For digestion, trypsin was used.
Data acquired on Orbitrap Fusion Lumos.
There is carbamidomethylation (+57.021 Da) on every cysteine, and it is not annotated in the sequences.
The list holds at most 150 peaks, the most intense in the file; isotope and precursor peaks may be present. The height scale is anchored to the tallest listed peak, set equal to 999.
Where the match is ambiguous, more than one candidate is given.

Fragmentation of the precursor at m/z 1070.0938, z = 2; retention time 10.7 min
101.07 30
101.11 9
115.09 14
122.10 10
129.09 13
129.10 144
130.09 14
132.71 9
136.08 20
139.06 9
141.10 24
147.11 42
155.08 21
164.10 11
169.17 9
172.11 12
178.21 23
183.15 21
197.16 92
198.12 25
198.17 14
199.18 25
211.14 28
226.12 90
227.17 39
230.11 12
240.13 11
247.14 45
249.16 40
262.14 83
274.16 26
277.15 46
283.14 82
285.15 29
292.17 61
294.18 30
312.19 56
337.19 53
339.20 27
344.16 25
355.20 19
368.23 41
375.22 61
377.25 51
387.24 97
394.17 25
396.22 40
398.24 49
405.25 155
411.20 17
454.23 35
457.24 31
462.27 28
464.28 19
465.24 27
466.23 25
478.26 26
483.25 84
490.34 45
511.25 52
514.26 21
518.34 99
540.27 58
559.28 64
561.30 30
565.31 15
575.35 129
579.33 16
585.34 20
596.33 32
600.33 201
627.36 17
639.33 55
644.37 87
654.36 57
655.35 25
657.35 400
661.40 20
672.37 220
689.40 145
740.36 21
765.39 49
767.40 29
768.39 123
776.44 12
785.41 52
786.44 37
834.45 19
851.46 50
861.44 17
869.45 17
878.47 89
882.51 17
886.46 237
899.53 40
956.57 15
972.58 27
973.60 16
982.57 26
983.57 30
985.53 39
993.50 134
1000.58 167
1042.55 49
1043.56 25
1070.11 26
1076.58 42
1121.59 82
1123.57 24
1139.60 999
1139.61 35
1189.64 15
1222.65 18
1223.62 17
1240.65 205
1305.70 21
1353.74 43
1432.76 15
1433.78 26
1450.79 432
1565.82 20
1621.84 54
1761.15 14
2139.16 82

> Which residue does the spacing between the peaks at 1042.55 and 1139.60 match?
That is a gap of 97.05, so it matches proline (P) (residue mass 97.05).

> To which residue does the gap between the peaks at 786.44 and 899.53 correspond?
Observed 113.09, residue mass 113.08, matched to leucine or isoleucine (L/I).

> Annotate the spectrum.
147.11 → y1+
262.14 → y2+
375.22 → y3+
600.33 → y5+
657.35 → y6+
785.41 → y7+
886.46 → y8+
985.53 → y9+
1042.55 → y10+
1139.60 → y11+
1240.65 → y12+
1353.74 → y13+
1450.79 → y14+
1621.84 → y16+
292.17 → b2+
405.25 → b3+
518.34 → b4+
575.35 → b5+
689.40 → b6+
786.44 → b7+
899.53 → b8+
1000.58 → b9+
627.36 → b12++
129.10 → y1-H2O+
130.09 → y1-NH3+
767.40 → y7-H2O+
768.39 → y7-NH3+
869.45 → y8-NH3+
1121.59 → y11-H2O+
561.30 → y11-H2O++
1222.65 → y12-H2O+
1223.62 → y12-NH3+
1432.76 → y14-H2O+
1433.78 → y14-NH3+
274.16 → b2-H2O+
387.24 → b3-H2O+
672.37 → b6-NH3+
882.51 → b8-NH3+
982.57 → b9-H2O+
101.11 → a1+
377.25 → a3+
490.34 → a4+
661.40 → a6+
155.08 → internal-PG
183.15 → internal-PL-CO
198.12 → internal-PQ-CO
199.18 → internal-IL-CO
211.14 → internal-PL
226.12 → internal-PQ
227.17 → internal-IL
230.11 → internal-TQ
249.16 → internal-YI-CO
277.15 → internal-YI
283.14 → internal-QGP
285.15 → internal-LGN
294.18 → internal-PLT-H2O
312.19 → internal-PLT
339.20 → internal-PQI
355.20 → internal-TPGV
396.22 → internal-GPQI
398.24 → internal-ILGN
411.20 → internal-QGPQ
454.23 → internal-PQID
483.25 → internal-PGVTQ
540.27 → internal-PGVTQG
101.07 → immonium Q
136.08 → immonium Y
983.57 → b9-H2O+ isotope

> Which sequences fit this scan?
KYILGNPLTPGVTQGPQIDK
Probability correct: 99%

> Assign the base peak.
m/z: 1139.60 | Ion: y11+ | Description: the last 11 residues (PGVTQGPQIDK), charge 1+

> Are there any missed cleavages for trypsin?
The sequence shows 1: after K1.